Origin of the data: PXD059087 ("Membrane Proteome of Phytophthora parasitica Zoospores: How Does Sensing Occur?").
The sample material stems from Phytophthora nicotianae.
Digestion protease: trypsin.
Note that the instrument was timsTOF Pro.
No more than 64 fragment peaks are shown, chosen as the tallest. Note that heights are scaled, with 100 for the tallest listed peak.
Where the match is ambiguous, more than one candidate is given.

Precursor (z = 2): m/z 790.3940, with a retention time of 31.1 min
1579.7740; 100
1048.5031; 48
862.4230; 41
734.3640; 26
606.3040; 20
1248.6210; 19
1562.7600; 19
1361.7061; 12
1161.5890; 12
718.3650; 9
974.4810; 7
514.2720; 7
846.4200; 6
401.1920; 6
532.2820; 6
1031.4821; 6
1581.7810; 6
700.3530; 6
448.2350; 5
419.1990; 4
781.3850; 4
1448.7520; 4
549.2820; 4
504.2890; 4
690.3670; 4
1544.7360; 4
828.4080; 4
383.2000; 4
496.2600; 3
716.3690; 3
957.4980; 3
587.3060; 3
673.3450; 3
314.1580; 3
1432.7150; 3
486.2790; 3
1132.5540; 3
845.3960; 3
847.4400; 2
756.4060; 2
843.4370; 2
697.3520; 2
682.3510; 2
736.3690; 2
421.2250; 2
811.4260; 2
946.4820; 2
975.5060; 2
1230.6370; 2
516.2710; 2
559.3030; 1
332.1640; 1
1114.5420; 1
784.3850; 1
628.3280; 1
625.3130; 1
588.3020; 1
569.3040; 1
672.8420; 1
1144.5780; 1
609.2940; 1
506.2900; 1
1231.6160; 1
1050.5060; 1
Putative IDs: {"MSLSLWQQGTC[Propionamide]VR": "70%"}
Observed mass: 1578.773 Da
Fragment annotation: [(314.1580, "b3-H2O"), (332.1640, "b3"), (419.1990, "b4"), (448.2350, "y3"), (504.2890, "a5"), (514.2720, "b5-H2O"), (532.2820, "b5"), (549.2820, "y4"), (606.3040, "y5"), (672.8420, "y11-NH3(2+)"), (690.3670, "a6"), (700.3530, "b6-H2O"), (718.3650, "b6"), (734.3640, "y6"), (781.3850, "parent-H2O(2+)"), (828.4080, "b7-H2O"), (845.3960, "y7-NH3"), (846.4200, "b7"), (862.4230, "y7"), (946.4820, "a8"), (974.4810, "b8"), (1048.5031, "y8"), (1114.5420, "b10-H2O"), (1132.5540, "b10"), (1161.5890, "y9"), (1248.6210, "y10"), (1361.7061, "y11"), (1579.7740, "parent")]